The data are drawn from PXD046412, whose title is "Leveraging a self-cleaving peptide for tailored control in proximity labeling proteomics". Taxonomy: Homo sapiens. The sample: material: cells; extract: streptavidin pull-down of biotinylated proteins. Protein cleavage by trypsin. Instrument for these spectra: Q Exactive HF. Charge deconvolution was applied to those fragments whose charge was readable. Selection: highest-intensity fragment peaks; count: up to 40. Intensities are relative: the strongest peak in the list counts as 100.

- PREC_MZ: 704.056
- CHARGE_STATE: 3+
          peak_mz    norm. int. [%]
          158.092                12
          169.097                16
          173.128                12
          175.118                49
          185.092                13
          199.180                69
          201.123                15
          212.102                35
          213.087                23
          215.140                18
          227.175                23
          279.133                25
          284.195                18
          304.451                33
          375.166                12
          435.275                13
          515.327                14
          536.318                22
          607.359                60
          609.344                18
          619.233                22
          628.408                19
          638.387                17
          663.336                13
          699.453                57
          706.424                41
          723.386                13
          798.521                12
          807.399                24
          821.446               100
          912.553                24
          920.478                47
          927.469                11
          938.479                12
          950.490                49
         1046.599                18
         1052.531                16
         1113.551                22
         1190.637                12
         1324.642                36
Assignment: HVAPSDTVLMFNVALVLQR
How sure: fairly confident, 90%
Mods: none
Chemical formula: C95H156N26O26S
Calculated mass: 2109.1405 Da
Backbone bonds with an ion: 8 of 18
Protein match: RNA polymerase-associated protein CTR9 homolog (CTR9, Q6PD62)
Protein positions: 745-763
Observed mass: 2109.146 Da
Ion assignments: 158.092 is y1-NH3, 175.118 is y1, 284.195 is internal-VAL, 515.327 is y4, 628.408 is y5, 699.453 is y6, 798.521 is y7, 807.399 is b8, 912.553 is y8, 920.478 is b9